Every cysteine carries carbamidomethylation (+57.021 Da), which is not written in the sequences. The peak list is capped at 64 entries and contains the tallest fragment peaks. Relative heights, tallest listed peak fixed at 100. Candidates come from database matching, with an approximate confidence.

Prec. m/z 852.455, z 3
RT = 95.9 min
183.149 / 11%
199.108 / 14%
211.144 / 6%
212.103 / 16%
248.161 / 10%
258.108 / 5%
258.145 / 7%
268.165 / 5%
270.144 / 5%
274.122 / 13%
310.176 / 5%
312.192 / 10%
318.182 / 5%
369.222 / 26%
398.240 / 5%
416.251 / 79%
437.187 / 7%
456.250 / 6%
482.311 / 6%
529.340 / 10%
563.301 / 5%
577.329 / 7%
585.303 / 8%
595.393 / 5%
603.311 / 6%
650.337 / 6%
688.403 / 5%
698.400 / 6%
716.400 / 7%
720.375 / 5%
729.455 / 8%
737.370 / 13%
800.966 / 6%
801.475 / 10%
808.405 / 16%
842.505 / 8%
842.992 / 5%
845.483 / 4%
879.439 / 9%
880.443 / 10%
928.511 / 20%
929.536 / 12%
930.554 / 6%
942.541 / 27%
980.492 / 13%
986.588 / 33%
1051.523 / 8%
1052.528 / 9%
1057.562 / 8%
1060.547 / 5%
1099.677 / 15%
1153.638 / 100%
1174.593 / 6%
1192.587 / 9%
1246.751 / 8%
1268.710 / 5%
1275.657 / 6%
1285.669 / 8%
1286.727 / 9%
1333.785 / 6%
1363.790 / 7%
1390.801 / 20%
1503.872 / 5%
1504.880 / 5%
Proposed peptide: no reliable match
Neutral mass: 2554.343 Da

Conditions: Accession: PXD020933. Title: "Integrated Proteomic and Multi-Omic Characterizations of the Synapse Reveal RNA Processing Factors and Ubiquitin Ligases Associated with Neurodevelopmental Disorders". Species listed for the study: Homo sapiens and Mus musculus. Digested with trypsin. The instrument in this experiment was Q Exactive; ions were fragmented by HCD.